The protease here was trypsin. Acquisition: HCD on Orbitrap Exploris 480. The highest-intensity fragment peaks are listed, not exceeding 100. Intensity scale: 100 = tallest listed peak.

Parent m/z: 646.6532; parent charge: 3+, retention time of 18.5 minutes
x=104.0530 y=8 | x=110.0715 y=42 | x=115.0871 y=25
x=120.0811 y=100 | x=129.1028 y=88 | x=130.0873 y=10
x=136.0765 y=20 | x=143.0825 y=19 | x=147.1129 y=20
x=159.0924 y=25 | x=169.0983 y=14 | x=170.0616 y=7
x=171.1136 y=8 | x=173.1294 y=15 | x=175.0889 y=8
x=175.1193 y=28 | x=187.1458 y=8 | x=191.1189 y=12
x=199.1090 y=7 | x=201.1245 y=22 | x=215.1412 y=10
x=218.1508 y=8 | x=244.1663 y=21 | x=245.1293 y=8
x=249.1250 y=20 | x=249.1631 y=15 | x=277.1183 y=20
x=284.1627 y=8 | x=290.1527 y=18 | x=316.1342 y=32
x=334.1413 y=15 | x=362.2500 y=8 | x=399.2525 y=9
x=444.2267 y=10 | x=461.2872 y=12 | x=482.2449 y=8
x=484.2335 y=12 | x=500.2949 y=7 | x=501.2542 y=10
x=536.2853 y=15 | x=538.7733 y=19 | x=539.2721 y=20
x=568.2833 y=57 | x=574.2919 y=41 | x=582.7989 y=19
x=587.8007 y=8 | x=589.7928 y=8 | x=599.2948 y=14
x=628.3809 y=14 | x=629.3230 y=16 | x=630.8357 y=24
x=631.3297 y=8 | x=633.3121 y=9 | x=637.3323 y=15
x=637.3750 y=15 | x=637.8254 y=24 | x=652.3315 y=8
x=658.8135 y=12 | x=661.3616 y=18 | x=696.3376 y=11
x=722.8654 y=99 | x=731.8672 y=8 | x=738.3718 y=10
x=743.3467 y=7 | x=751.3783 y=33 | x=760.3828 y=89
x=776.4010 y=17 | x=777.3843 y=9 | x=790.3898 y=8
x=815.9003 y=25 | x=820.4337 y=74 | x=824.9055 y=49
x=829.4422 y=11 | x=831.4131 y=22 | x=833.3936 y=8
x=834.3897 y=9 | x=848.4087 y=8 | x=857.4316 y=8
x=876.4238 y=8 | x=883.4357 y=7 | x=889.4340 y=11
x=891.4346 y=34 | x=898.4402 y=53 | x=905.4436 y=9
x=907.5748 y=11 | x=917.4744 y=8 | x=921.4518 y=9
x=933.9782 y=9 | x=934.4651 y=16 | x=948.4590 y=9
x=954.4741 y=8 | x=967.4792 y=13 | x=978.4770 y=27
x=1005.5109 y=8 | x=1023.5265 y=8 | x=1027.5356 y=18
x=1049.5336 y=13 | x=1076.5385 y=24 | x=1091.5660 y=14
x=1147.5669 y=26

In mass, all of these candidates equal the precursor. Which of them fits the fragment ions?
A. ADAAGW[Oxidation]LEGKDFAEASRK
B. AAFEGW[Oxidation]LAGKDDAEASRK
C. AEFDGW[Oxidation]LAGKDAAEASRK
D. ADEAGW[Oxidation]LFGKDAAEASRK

B: AAFEGW[Oxidation]LAGKDDAEASRK.

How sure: good
Ion assignments: 147.1129 (y1); 461.2872 (y4); 661.3616 (y6); 776.4010 (y7); 1076.5385 (y10); 538.7733 (y10++); 1147.5669 (y11); 574.2919 (y11++); 630.8357 (y12++); 731.8672 (y13++); 760.3828 (y14++); 824.9055 (y15++); 898.4402 (y16++); 599.2948 (y16+++); 143.0825 (b2); 290.1527 (b3); 129.1028 (y1-H2O); 130.0873 (y1-NH3); 501.2542 (y9-H2O++); 722.8654 (y13-H2O++); 751.3783 (y14-H2O++); 815.9003 (y15-H2O++); 889.4340 (y16-H2O++); 115.0871 (a2); 334.1413 (FEG internal); 444.2267 (GW[Oxidation]LA internal); 120.0811 (F immonium); 159.0924 (W immonium); 539.2721 (y10++ iso1)